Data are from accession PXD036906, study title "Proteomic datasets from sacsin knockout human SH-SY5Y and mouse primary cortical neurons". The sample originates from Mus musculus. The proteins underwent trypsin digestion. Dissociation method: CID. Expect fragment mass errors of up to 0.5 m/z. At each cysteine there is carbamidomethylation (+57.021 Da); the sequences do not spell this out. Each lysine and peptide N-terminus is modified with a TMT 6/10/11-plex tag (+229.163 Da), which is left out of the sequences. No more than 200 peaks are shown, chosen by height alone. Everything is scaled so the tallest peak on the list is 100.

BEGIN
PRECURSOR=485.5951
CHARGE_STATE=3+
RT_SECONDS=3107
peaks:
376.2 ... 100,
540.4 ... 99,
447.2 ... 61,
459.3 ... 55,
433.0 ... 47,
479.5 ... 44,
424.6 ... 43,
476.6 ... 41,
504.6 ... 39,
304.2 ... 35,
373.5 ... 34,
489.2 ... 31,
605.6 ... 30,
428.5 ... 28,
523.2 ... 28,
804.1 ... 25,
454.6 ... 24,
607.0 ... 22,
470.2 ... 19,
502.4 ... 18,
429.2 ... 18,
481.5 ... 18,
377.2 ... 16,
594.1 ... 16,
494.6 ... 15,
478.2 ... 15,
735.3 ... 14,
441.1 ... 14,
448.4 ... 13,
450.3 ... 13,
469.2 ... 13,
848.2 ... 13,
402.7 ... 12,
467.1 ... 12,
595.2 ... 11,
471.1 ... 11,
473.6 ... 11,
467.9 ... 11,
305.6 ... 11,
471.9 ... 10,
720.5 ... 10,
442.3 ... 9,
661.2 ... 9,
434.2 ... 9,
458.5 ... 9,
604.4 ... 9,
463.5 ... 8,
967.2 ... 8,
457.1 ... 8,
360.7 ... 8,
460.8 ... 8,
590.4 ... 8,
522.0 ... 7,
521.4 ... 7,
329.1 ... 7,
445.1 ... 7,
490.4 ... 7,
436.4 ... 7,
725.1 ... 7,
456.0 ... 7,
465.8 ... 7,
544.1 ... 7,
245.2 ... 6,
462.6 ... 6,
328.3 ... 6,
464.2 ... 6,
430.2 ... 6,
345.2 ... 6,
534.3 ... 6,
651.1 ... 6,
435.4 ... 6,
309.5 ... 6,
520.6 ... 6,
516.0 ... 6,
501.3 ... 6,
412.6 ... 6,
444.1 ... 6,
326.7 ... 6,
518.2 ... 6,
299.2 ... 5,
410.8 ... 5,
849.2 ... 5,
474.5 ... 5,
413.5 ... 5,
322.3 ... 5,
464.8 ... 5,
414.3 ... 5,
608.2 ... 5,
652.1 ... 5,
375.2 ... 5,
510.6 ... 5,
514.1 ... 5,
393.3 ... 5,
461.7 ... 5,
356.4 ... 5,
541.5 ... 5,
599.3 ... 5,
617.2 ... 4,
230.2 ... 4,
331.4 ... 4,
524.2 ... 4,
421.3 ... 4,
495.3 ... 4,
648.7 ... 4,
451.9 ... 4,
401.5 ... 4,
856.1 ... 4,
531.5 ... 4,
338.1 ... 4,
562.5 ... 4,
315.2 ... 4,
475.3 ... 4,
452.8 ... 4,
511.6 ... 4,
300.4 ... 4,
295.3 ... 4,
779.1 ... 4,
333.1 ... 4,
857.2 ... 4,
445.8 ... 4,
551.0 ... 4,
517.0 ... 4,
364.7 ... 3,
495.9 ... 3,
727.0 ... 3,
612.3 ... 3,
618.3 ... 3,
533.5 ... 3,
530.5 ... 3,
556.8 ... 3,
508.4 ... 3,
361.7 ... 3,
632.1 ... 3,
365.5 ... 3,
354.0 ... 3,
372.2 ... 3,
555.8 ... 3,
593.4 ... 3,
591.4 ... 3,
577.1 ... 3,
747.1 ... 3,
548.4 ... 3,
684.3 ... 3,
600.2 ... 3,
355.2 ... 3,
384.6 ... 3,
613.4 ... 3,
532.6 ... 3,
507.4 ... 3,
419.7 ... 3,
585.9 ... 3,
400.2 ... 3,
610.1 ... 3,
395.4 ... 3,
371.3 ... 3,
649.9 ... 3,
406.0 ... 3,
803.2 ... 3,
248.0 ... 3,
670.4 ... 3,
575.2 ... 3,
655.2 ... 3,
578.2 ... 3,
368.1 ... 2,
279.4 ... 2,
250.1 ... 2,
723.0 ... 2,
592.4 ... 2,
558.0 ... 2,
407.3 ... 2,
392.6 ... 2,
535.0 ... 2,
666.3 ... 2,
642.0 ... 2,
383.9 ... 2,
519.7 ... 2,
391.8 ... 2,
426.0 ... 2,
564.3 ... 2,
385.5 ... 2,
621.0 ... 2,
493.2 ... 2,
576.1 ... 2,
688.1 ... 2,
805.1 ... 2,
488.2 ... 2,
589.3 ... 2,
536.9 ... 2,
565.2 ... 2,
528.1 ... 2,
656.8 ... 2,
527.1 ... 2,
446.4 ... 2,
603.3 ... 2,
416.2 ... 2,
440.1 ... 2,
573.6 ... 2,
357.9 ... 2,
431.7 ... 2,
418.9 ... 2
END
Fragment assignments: y1 at 376.2; y2 at 447.2; y3 2+ at 304.2; y4 at 720.5; b4 at 735.3; b5 at 848.2; b5 2+ at 424.6; b6 2+ at 504.6; b7 2+ at 540.4; y2-H2O at 429.2; prec-H2O 3+ at 479.5; y1 M+1 at 377.2; y2-H2O M+1 at 430.2; y2 M+1 at 448.4; b5 M+1 at 849.2
Candidate peptides:
1) DQFDICAK	almost certain
Modified residues: only the fixed ones
Elemental formula: C58[13C]8H105N13[15N]2O19S
Theoretical neutral mass: 1453.7641 Da
Precursor mass error: -0.4 ppm
Explained intensity: 29%
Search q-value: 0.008
Source protein: Solute carrier family 12 member 4 (Slc12a4, Q9JIS8)
Taxon: Mus musculus